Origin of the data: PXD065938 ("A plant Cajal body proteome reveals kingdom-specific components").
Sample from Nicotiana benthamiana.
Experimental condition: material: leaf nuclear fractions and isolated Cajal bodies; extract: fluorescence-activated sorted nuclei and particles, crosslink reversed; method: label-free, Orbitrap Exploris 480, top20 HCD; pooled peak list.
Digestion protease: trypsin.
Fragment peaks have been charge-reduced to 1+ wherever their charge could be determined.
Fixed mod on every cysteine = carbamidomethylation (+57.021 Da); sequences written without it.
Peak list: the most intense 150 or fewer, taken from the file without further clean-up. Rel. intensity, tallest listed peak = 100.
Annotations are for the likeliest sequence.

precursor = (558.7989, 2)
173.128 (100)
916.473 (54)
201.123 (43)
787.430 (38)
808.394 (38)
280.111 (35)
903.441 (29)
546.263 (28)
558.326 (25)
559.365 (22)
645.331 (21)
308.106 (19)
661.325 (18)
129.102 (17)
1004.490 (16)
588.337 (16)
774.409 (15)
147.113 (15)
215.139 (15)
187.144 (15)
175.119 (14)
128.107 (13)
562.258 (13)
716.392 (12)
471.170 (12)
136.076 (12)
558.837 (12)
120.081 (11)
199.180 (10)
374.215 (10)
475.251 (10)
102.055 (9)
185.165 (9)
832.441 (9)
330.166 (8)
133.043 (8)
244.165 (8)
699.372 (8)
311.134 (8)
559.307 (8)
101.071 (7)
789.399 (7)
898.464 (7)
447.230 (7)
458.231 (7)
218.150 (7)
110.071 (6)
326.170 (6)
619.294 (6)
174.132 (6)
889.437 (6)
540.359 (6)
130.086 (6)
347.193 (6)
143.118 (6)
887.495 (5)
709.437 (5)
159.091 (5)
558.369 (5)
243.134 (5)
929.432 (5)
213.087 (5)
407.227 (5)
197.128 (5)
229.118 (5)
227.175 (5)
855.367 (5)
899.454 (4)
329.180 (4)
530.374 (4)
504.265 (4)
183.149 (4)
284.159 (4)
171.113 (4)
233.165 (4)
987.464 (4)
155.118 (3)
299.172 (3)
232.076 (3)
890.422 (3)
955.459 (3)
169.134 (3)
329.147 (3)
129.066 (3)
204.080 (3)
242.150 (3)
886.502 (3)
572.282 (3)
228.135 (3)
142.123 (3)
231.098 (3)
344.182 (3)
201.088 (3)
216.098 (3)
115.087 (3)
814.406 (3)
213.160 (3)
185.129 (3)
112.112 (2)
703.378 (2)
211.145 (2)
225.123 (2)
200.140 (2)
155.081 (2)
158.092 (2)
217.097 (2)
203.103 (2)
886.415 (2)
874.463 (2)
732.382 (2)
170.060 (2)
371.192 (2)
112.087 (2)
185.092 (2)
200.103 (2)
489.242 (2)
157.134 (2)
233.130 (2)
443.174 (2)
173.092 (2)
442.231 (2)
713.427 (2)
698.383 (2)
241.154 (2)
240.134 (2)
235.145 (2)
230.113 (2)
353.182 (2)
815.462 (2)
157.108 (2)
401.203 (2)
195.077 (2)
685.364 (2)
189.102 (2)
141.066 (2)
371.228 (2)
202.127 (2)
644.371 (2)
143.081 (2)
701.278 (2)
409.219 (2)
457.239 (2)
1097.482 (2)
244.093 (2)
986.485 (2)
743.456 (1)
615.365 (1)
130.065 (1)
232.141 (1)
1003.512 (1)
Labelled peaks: y1+ (147.113); y2+ (218.150); y3+ (347.193); y4+ (475.251); y5+ (588.337); y6+ (716.392); y7+ (787.430); y8+ (916.473); b2+ (201.123); b3+ (330.166); b4+ (401.203); b8+ (899.454); y1-H2O+ (129.102); y1-NH3+ (130.086); y2-H2O+ (200.140); y3-H2O+ (329.180); y4-H2O+ (457.239); y6-H2O+ (698.383); y6-NH3+ (699.372); y8-H2O+ (898.464); a2+ (173.128); internal-EAQ-H2O (311.134); internal-EAQ (329.147); internal-LQE-H2O (353.182); internal-LQE (371.192); internal-LEAQ (442.231); immonium Q (101.071); immonium E (102.055); a2+ M+1 (174.132); b2+ M+1 (202.127)
Sequence: SLEAQLQEAK
Certainty: 99%
Theoretical neutral mass: 1115.5823 Da | Explained intensity: 36% | Bond coverage: 8 of 9 | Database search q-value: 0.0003